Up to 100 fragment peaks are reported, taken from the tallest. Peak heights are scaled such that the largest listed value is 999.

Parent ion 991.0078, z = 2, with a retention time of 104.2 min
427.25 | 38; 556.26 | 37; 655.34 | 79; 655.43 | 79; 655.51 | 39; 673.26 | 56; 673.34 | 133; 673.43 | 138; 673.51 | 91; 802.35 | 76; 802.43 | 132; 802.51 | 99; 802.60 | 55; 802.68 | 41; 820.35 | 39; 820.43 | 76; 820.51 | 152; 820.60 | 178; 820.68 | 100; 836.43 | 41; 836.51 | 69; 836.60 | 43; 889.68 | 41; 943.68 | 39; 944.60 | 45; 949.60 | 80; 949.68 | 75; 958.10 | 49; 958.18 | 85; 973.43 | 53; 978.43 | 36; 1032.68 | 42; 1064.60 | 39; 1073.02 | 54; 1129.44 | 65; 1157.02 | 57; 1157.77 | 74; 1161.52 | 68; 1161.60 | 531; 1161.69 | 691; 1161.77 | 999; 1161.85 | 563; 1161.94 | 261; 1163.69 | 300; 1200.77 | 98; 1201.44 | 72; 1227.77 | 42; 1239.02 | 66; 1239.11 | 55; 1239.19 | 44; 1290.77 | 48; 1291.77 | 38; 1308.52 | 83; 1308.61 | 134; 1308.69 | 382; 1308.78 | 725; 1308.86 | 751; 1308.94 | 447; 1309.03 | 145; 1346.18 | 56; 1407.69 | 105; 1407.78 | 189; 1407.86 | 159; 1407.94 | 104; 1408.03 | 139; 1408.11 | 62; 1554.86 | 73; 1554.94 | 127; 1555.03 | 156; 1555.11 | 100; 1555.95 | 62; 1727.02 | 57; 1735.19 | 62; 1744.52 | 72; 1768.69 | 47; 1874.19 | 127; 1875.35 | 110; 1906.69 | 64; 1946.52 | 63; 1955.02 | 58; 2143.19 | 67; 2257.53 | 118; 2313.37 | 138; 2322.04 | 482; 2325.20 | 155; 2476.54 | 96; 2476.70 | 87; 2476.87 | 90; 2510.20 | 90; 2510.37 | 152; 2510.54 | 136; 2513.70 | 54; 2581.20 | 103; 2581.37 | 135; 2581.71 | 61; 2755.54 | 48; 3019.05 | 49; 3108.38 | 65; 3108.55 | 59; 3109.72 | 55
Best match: TPDIFVFPDINAGNIGYK (0.90)
PTMs: none
Chemical formula: C93H137N21O27
Mass error: +0.9 ppm
Backbone bonds with an ion: 7 of 17
Precursor neutral mass: 1980.001 Da
Cleavage: one end was not made by the enzyme
Labelled peaks:
y11: 1161.77
y12: 1308.86
y13: 1407.78
b7: 820.60
y14: 1555.03
b6: 673.43
b7-H2O: 802.43
y9: 949.60
b6-H2O: 655.43
y8: 836.51
y12-H2O: 1290.77
b9: 1032.68
a8: 889.68
y10: 1064.60
b4: 427.25
b5-H2O: 556.26

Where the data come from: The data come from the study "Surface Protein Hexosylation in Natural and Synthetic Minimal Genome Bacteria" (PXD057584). The study's record names Mycoplasmoides genitalium G37 and Mycoplasma mycoides subsp. capri str. GM12. The study tests whether the surface protein hexosylation system, which uses hexoses cleaved from exogenous oligosaccharides, is conserved in minimal-genome mycoplasmas, including the synthetic minimal bacterium JCVI-Syn3A. Membrane-enriched proteins were digested and analysed by LC-MS/MS to find hexosylated peptides and sites. Conditions of this sample: strain: JCVI-Syn3A; material: membrane-enriched cell fraction; genotype: synthetic minimal genome; medium: SP4 medium with 3 mg/mL maltose; time: stationary phase; extract: trypsin/Lys-C digest, C18 cleanup. Digestion was done with trypsin. Spectra were acquired on LTQ Orbitrap Velos Pro. Fragment masses are of low resolution, good to about 0.5 m/z.